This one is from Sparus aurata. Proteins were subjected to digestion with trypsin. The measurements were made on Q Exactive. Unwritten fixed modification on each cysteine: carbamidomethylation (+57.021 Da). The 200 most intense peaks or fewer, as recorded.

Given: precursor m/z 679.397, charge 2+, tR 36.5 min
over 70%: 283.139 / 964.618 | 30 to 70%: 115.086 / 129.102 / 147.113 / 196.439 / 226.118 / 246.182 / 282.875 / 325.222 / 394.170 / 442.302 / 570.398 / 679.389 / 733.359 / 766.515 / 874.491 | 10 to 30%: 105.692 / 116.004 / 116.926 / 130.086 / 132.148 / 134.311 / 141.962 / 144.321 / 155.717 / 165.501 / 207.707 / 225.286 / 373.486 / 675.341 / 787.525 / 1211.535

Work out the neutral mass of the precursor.
The calculation (m/z − 1.00728) × 2 returns 1356.779 Da.

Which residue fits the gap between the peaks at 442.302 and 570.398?
Between the peaks lies a gap of 128.096, matching lysine (K), for which the residue mass is 128.095.

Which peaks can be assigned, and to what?
- y1-H2O+, 129.102
- y1-NH3+, 130.086
- y1+, 147.113
- y2+, 246.182
- internal GPQ, 283.139
- internal PVK, 325.222
- b4+, 394.170
- y4+, 442.302
- y5+, 570.398
- y7+, 766.515
- y9+, 964.618

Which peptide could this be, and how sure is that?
{"(-17.03)-QGPQPTPVKPVVK": "firm, 99%"}